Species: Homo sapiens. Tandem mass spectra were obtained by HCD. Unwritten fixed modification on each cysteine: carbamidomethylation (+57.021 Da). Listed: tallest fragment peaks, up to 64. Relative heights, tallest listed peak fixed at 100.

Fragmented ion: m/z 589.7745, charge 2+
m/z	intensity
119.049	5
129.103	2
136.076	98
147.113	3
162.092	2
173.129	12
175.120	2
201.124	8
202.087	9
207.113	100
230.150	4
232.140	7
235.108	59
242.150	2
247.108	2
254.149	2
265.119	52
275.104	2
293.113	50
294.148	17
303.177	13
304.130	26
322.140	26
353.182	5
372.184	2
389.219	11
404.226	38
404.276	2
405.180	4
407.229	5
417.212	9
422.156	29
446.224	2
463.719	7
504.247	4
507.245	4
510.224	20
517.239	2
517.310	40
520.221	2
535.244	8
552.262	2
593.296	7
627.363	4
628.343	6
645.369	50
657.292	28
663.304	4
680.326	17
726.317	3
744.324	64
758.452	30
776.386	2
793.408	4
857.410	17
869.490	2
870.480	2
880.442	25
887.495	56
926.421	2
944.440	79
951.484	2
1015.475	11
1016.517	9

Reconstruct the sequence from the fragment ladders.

Precursor at m/z 589.7745 and 2+, hence neutral mass 1177.534 Da.

Beginning at water plus a proton (19.018), read the y ions from the C-terminus:
y1 147.113: +128.095 = K
y2 294.148: +147.035 = M(+15.99)
y4 510.224: +216.076 = a gap, perhaps D + T, or E + S
y5 657.292: +147.068 = F
y6 744.324: +87.032 = S
y7 857.410: +113.086 = L/I
y8 944.440: +87.030 = S
y9 1015.475: +71.035 = A
The last y ion falls 163.07 short of MH+, which corresponds to Y

b series | from N-terminus | start H+ (1.007):
b2 235.108: +234.101 = a gap, perhaps A + Y, or F + S, or H + P
b3 322.140: +87.032 = S

Together the steps give YASLSF{216.076}M(ox)K, with each open stretch written as its mass. Any L could be I.

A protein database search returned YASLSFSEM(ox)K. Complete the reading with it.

SE weighs 216.075, for the gap of 216.076.
The whole peptide comes to 1177.533 Da, against 1177.534 measured.

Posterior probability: 0.99
Peak assignments: y1 = 147.11, y2 = 294.15, y4 = 510.22, y5 = 657.29, y6 = 744.32, y7 = 857.41, y8 = 944.44, y9 = 1015.48, b2 = 235.11, b3 = 322.14, y1-H2O = 129.10, y2-CH4SO = 230.15, y3-H2O = 405.18, y4-CH4SO = 446.22, y5-CH4SO = 593.30, y6-CH4SO = 680.33, y6-H2O = 726.32, y7-CH4SO = 793.41, y8-CH4SO = 880.44, y8-H2O(2+) = 463.72, y9-CH4SO = 951.48, b3-H2O = 304.13, b4-H2O = 417.21, b5-H2O = 504.25, a2 = 207.11, int. SL-CO = 173.13, int. SL = 201.12, imm Y = 136.08